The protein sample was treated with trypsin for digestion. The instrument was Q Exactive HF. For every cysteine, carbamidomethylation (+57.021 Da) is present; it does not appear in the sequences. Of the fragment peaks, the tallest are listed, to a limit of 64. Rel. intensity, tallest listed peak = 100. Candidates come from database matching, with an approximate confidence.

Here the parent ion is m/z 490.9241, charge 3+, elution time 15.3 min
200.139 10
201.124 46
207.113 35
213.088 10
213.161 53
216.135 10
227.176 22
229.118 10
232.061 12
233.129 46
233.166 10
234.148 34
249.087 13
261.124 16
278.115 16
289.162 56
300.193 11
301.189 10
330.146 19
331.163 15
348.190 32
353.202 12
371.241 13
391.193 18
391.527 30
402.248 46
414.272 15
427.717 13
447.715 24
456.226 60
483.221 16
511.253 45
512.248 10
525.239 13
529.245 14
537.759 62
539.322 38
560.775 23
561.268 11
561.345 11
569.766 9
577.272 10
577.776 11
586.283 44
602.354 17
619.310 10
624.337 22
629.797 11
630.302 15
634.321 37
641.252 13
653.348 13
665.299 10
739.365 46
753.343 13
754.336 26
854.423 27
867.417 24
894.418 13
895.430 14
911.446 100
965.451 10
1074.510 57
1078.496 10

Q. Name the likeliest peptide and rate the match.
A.
1. VLSPYGNSNHLGGR | 90%

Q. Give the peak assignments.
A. 201.124 (internal LS), 213.161 (b2), 233.129 (internal PY-CO), 261.124 (internal PY), 289.162 (y3), 300.193 (b3), 391.193 (y11^3), 402.248 (y4), 427.717 (y8^2), 447.715 (y9-NH3^2), 456.226 (y9^2), 529.245 (y10-NH3^2), 537.759 (y10^2), 577.272 (y11-H2O^2), 577.776 (y11-NH3^2), 586.283 (y11^2), 629.797 (y12^2), 630.302 (y12^2 isotope), 653.348 (y6), 854.423 (y8), 894.418 (y9-NH3), 911.446 (y9), 1074.510 (y10)